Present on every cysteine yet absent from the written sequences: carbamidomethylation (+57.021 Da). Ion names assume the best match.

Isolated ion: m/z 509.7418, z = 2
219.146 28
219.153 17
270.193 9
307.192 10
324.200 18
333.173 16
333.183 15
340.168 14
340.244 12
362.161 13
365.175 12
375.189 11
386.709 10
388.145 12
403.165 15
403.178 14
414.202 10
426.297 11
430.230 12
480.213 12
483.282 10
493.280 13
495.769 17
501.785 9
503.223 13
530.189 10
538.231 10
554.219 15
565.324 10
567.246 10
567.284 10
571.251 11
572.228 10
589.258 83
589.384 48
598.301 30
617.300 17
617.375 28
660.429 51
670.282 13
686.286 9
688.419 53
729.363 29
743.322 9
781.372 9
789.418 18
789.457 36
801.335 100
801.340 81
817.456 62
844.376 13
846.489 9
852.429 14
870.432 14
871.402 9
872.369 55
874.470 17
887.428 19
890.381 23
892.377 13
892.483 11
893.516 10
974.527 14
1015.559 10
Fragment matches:
y3 333.173
y4 430.230
y6^2 386.709
y7 887.428
b3 403.178
b4 589.258
b6 801.335
b7 872.369
y5-H2O 598.301
b4-H2O 571.251
b4-NH3 572.228
a7 844.376
Candidate: MDRWPDAK
Match confidence: 0.99
Modified residues: none
Molecular formula: C44H67N13O13S
Mass error: -1.1 ppm
Cleavages seen: 7 of 7
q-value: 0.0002
From protein: phospholipase C (CCNA_03126, A0A0H3CCF7)
Residues: 131-138
Organism: Caulobacter vibrioides
Observed mass: 1017.469 Da
Residues whose order the peaks leave open: none

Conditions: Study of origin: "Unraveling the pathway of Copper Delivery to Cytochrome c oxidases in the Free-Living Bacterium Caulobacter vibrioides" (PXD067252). Sample from Caulobacter vibrioides NA1000. Sample details: strain: NA1000; material: whole cells. Enzyme: trypsin. Mass spectrometer: timsTOF Pro.